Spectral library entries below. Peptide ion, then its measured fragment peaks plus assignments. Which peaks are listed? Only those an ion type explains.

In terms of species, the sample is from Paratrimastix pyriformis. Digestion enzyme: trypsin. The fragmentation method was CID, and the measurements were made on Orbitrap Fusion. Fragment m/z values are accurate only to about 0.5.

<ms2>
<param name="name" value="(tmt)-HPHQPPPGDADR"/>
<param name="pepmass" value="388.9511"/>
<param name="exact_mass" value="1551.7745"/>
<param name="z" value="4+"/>
<mz>238.83 290.14 308.72 315.64 360.06 365.35 367.36 398.34 413.80 462.30 476.27 477.10 533.30 534.17 539.48 597.12 630.26 631.25</mz>
<relInt>25.91 25.82 100.00 13.21 84.75 62.75 22.72 29.61 98.58 35.83 36.17 10.19 71.36 10.48 32.16 27.56 29.52 15.22</relInt>
<ann>"y4++" "y2" "b6+++" "y6++" "b8+++" "b4++" "b1" "b9+++" "b5++" "b6++" "y4" "y4 13C" "y5" "y5 13C" "b8++" "b9++" "y6" "y6 13C"</ann>
</ms2>
Match probability: 99%

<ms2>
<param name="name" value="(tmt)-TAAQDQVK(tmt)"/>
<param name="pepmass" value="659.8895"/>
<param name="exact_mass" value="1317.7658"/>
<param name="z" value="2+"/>
<mz>331.16 376.26 402.21 473.16 475.37 601.37 603.45 604.61 651.01 716.34 718.41 844.37 846.62 917.56 988.65</mz>
<relInt>9.44 41.24 14.72 15.32 10.42 15.54 100.00 8.48 81.45 93.46 12.09 20.40 15.92 21.67 26.46</relInt>
<ann>"b1" "y1" "b2" "b3" "y2" "b4" "y3" "y3 13C" "precursor-H2O++" "b5" "y4" "b6" "y5" "y6" "y7"</ann>
</ms2>
Match probability: 99%